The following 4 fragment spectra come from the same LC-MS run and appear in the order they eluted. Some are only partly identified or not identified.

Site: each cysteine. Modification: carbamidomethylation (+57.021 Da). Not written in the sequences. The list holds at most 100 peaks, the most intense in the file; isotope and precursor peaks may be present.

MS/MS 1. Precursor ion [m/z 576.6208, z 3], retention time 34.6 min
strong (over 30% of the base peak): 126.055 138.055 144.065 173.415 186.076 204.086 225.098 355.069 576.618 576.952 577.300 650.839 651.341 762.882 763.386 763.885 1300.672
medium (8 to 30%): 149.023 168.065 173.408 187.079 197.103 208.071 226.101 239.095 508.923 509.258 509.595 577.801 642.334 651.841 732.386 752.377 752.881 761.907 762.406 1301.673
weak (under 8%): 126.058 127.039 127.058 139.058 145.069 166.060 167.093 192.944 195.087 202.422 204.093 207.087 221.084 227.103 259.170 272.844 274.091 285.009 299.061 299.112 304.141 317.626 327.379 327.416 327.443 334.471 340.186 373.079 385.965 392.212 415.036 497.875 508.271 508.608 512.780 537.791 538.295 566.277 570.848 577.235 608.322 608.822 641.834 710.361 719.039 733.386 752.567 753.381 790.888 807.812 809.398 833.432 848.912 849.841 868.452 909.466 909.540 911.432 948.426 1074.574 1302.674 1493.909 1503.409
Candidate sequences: unidentified

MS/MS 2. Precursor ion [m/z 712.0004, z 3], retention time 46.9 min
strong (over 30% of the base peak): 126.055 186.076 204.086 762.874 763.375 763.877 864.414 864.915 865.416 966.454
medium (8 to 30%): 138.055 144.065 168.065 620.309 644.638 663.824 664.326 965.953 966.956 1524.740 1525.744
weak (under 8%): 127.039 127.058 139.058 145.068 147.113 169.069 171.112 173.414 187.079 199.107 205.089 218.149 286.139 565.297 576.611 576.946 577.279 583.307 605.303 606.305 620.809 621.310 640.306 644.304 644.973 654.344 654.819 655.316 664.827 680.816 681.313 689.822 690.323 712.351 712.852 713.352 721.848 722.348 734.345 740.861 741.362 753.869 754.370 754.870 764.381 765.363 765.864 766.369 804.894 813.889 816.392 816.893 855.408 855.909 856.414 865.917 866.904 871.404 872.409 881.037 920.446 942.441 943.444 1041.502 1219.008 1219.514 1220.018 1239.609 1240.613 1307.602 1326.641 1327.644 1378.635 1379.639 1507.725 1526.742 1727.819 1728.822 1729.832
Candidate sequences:
1. TPSPTVAHESNWAK + O-linked sugar of composition HexNAc3 (+609.238 Da) (site open) (0.90)
Peaks accounted for:
762.874 Y0++
864.915 Y1++ isotope
864.414 Y1++
763.375 Y0++ isotope
204.086 HexNAc oxonium
186.076 HexNAc-H2O oxonium
865.416 Y1++ 2nd isotope
763.877 Y0++ 2nd isotope
144.065 HexNAc fragment oxonium
138.055 HexNAc fragment oxonium
168.065 HexNAc-2H2O oxonium
663.824 y12++
1525.744 Y0 isotope
1524.740 Y0
664.326 y12++ isotope
620.309 y11++
620.809 y11++ isotope
576.946 Y1+++ isotope
576.611 Y1+++
205.089 HexNAc oxonium isotope
187.079 HexNAc-H2O oxonium isotope
942.441 y8
871.404 y7
1727.819 Y1
1526.742 Y0 2nd isotope
1728.822 Y1 isotope
199.107 b2
1326.641 y12
1239.609 y11
664.827 y12++ 2nd isotope
943.444 y8 isotope
286.139 b3
654.819 y12-H2O++
1327.644 y12 isotope
605.303 y5
577.279 Y1+++ 2nd isotope
1240.613 y11 isotope
171.112 a2
734.345 y6
1729.832 Y1 2nd isotope
621.310 y11++ 2nd isotope
139.058 HexNAc fragment oxonium isotope
218.149 y2
145.068 HexNAc fragment oxonium isotope
872.409 y7 isotope
583.307 b6
764.381 Y0++ 3rd isotope
655.316 y12-H2O++ isotope
147.113 y1
1041.502 y9
169.069 HexNAc-2H2O oxonium isotope
865.917 Y1++ 3rd isotope
606.305 y5 isotope

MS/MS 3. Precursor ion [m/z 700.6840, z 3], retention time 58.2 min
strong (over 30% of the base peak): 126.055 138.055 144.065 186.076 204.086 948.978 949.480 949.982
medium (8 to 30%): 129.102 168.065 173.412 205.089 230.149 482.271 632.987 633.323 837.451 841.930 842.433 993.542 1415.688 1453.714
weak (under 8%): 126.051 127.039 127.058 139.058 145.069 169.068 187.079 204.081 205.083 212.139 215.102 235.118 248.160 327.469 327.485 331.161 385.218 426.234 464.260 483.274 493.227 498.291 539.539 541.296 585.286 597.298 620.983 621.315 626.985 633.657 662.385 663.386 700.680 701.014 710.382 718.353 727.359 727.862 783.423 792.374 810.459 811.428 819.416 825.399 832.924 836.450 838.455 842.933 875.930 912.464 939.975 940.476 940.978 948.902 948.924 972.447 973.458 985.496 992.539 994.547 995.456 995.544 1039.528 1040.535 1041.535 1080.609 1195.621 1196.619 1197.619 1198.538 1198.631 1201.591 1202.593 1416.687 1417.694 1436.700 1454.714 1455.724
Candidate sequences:
1. VDTKPLEESSTLDPHTK with O-linked sugar of composition HexNAc1 (+203.079 Da) (unlocalised) (0.90)
Peaks accounted for:
204.086 HexNAc oxonium
949.480 Y0++ isotope
948.978 Y0++
186.076 HexNAc-H2O oxonium
949.982 Y0++ 2nd isotope
138.055 HexNAc fragment oxonium
144.065 HexNAc fragment oxonium
482.271 y4
168.065 HexNAc-2H2O oxonium
633.323 Y0+++ isotope
841.930 y15++
632.987 Y0+++
1415.688 b13
205.089 HexNAc oxonium isotope
842.433 y15++ isotope
1453.714 y13
230.149 y2-H2O
129.102 y1-H2O
1416.687 b13 isotope
633.657 Y0+++ 2nd isotope
1454.714 y13 isotope
187.079 HexNAc-H2O oxonium isotope
842.933 y15++ 2nd isotope
235.118 internal PH
483.274 y4 isotope
464.260 y4-H2O
139.058 HexNAc fragment oxonium isotope
1455.724 y13 2nd isotope
1417.694 b13 2nd isotope
727.359 y13++
783.423 b7
710.382 y6
215.102 b2
541.296 b5
912.464 b8
426.234 b4-H2O
727.862 y13++ isotope
248.160 y2
701.014 p+++ isotope
145.069 HexNAc fragment oxonium isotope
585.286 b11-H2O++
169.068 HexNAc-2H2O oxonium isotope
811.428 y7
832.924 y15-H2O++
700.680 p+++
385.218 y3
718.353 y13-H2O++
985.496 y9
875.930 b16++

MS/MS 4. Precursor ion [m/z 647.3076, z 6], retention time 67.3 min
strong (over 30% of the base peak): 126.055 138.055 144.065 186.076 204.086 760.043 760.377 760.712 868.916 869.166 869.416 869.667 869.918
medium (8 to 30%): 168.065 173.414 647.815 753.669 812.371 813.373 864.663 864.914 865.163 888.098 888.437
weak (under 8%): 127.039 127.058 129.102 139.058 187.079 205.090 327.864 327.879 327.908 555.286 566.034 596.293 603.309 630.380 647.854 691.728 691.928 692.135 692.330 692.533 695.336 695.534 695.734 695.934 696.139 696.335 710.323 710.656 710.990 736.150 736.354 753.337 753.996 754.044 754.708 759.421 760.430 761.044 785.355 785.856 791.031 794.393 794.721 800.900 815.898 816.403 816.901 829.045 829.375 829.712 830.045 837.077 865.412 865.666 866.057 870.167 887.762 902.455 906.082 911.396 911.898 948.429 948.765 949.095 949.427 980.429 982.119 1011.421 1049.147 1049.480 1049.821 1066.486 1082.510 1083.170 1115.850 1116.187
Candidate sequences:
1. KTVTTVETQNLEGLHHDGQFCHKPCPPGER and O-linked sugar of composition HexNAc2 (+406.159 Da), position not fixed by the fragments (0.90)
Peaks accounted for:
869.416 Y0++++ 2nd isotope
869.166 Y0++++ isotope
204.086 HexNAc oxonium
869.667 Y0++++ 3rd isotope
186.076 HexNAc-H2O oxonium
868.916 Y0++++
144.065 HexNAc fragment oxonium
138.055 HexNAc fragment oxonium
812.371 y7
168.065 HexNAc-2H2O oxonium
813.373 y7 isotope
888.098 b23+++ isotope
888.437 b23+++ 2nd isotope
753.669 y19+++ isotope
829.375 y21+++ isotope
949.095 y24+++ 2nd isotope
695.734 Y0^5 2nd isotope
829.712 y21+++ 2nd isotope
829.045 y21+++
911.396 y15++
791.031 y20+++
948.765 y24+++ isotope
695.934 Y0^5 3rd isotope
695.534 Y0^5 isotope
205.090 HexNAc oxonium isotope
911.898 y15++ isotope
187.079 HexNAc-H2O oxonium isotope
887.762 b23+++
695.336 Y0^5
753.337 y19+++
759.421 b7
830.045 y21+++ 3rd isotope
949.427 y24+++ 3rd isotope
948.429 y24+++
760.430 b7 isotope
630.380 b6
139.058 HexNAc fragment oxonium isotope
555.286 y5
710.323 y18+++
785.355 y13++

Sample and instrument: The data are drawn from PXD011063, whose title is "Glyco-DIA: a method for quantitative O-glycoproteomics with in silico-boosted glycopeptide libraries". The analysed material came from Homo sapiens. Sample conditions: material: cells; extract: tryptic digest, VVA lectin enrichment (Tn glycopeptides). Digestion enzyme: trypsin. Setup: Orbitrap Fusion, HCD.